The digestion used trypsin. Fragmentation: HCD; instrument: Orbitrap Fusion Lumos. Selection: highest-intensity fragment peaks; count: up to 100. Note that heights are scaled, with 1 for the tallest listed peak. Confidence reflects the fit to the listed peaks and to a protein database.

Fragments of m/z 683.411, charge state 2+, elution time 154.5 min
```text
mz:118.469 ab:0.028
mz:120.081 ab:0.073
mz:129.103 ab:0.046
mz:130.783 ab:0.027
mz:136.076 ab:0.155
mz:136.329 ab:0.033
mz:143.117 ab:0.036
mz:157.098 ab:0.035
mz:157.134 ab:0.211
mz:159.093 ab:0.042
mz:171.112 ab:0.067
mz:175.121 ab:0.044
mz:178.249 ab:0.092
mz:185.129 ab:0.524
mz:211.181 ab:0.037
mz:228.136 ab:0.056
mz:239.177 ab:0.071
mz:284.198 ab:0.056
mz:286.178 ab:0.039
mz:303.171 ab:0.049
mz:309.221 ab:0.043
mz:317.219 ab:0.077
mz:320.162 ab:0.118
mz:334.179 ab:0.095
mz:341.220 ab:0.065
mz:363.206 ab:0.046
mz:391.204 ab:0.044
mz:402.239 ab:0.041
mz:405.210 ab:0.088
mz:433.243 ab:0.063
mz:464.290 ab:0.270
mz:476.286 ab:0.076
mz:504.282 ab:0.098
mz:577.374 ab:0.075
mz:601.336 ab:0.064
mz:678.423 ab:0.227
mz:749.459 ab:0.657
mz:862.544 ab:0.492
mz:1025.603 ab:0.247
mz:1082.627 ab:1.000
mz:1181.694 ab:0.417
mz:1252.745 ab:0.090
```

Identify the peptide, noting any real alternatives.
LAVGYIATIFGLK
Estimated confidence: very high, 99%

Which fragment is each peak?
120.081 (imm F) | 129.103 (y1-H2O) | 136.076 (imm Y) | 143.117 (internal AV-CO) | 157.098 (internal VG) | 157.134 (a2) | 171.112 (internal AV) | 185.129 (b2) | 228.136 (internal AVG) | 284.198 (b3) | 286.178 (internal IAT) | 317.219 (y3) | 320.162 (internal VGY) | 334.179 (internal GYI) | 341.220 (b4) | 433.243 (internal VGYI) | 464.290 (y4) | 476.286 (a5) | 504.282 (b5) | 577.374 (y5) | 678.423 (y6) | 749.459 (y7) | 862.544 (y8) | 1025.603 (y9) | 1082.627 (y10) | 1181.694 (y11) | 1252.745 (y12)

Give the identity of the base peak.
m/z 1082.627 is assigned as y10, that is, the last 10 residues (GYIATIFGLK), charge 1+.